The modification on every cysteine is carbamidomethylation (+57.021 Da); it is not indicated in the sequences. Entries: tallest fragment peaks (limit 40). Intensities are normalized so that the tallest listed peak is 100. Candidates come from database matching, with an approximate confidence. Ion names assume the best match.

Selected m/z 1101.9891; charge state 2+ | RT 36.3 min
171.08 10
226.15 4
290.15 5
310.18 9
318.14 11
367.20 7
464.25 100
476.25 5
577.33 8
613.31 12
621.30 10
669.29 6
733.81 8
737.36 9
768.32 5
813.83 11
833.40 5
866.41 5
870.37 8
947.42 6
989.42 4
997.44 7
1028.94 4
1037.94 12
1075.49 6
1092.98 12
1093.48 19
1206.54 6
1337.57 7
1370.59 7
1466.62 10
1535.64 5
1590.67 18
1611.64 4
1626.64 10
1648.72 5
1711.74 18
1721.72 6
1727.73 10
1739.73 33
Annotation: 226.15 -> b2 | 310.18 -> y2 | 318.14 -> internal PGY | 367.20 -> y3 | 464.25 -> y4 | 476.25 -> b4 | 577.33 -> y5 | 613.31 -> b5 | 669.29 -> b11++ | 733.81 -> b12++ | 737.36 -> y6 | 813.83 -> b13++ | 833.40 -> b7 | 866.41 -> y7 | 870.37 -> b14++ | 989.42 -> y16++ | 997.44 -> y8 | 1028.94 -> b17++ | 1037.94 -> y17++ | 1075.49 -> b9 | 1092.98 -> p-H2O++ | 1093.48 -> p-NH3++ | 1206.54 -> b10 | 1337.57 -> b11 | 1370.59 -> y11 | 1466.62 -> b12 | 1590.67 -> y13 | 1626.64 -> b13 | 1711.74 -> a14 | 1721.72 -> b14-H2O | 1727.73 -> y14 | 1739.73 -> b14
Putative IDs:
1. KPSYHGYNQMMECLPGYK, probability 0.99
Calculated mass: 2201.9697 Da | Bond coverage: 14 of 17 | From protein: Latent-transforming growth factor beta-binding protein 1 (LTBP1, Q14766) | Organism: Homo sapiens | Order not shown by the fragments: S3-Y4, G6-Y7, N8-Q9

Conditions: Sampled organism(s): Homo sapiens. Protease used: trypsin. The instrument was Orbitrap Fusion Lumos, and the fragmentation method was HCD.